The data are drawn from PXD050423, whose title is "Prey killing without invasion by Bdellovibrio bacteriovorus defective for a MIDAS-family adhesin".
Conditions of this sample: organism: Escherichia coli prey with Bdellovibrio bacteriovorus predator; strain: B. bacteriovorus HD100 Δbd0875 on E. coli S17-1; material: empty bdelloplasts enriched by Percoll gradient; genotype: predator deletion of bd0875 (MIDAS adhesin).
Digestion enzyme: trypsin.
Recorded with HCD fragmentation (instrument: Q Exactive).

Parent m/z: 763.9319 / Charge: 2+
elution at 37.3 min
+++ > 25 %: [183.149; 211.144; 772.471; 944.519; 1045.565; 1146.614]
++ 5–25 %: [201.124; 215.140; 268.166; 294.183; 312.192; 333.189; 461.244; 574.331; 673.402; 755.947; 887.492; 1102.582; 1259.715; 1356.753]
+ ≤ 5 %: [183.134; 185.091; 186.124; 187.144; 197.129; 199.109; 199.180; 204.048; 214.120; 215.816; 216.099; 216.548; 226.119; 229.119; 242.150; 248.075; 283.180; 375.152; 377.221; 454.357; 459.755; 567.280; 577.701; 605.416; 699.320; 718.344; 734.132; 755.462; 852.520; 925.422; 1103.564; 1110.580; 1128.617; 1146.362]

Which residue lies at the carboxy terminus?
Residue: arginine (R).

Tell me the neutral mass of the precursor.
Take the m/z, subtract 1.00728, multiply what remains by 2, and you get 1525.849 Da.

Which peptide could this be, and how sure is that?
VAPITTGDVVLQSAR
P(correct): 99%
Also possible: n/a

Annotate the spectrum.
183.149 is int. PI-CO; 187.144 is int. IT-CO; 197.129 is int. IT-H2O; 211.144 is int. PI; 215.140 is int. IT; 216.099 is int. QS; 242.150 is int. LQ; 268.166 is b3; 294.183 is int. PIT-H2O; 312.192 is int. PIT; 333.189 is y3; 375.152 is int. TTGD; 461.244 is y4; 574.331 is y5; 673.402 is y6; 772.471 is y7; 887.492 is y8; 944.519 is y9; 1045.565 is y10; 1146.614 is y11; 1356.753 is y13

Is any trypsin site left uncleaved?
No missed sites.